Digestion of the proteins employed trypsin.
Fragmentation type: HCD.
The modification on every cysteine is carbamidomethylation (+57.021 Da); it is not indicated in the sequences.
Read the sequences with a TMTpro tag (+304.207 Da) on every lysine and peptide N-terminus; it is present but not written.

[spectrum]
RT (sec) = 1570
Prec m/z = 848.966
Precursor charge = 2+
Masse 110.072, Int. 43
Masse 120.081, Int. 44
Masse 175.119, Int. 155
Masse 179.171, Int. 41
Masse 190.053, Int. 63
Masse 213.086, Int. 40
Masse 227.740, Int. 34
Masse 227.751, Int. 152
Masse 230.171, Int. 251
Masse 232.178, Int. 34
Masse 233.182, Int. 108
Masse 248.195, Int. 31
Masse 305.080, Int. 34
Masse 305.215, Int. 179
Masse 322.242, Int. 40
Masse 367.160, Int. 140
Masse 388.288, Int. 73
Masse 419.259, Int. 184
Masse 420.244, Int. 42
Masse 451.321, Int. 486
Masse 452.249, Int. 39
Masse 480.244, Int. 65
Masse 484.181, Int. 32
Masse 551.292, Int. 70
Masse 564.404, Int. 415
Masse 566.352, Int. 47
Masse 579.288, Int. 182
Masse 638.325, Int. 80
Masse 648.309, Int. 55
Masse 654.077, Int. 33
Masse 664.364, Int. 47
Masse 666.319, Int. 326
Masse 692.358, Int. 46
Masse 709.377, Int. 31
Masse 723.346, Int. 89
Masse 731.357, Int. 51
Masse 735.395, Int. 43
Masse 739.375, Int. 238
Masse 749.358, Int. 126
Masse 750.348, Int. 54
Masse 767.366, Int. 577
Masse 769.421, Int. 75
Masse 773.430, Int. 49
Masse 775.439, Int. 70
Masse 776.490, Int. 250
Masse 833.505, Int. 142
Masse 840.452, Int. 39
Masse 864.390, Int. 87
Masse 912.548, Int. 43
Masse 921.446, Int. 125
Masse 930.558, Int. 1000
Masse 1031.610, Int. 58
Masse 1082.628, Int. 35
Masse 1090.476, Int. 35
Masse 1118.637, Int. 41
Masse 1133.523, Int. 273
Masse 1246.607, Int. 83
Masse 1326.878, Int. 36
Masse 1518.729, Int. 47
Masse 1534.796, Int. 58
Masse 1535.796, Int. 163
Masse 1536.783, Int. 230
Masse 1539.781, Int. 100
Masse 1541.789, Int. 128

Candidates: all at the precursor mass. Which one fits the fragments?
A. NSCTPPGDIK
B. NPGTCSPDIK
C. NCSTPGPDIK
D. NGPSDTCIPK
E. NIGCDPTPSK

C = NCSTPGPDIK.

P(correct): 99%
Fragment matches: internal PD (213.086), whole tag (305.215), internal PGPD (367.160), b1 (419.259), y1 (451.321), internal PGPDI (480.244), a2 (551.292), y2 (564.404), b2 (579.288), a3 (638.325), b3-H2O (648.309), b3 (666.319), a4 (739.375), b4-H2O (749.358), b4-NH3 (750.348), b4 (767.366), y4 (776.490), y5 (833.505), p-NH3++ (840.452), y6-H2O (912.548), b6 (921.446), y6 (930.558), y7 (1031.610), y8 (1118.637), b8 (1133.523), b9 (1246.607)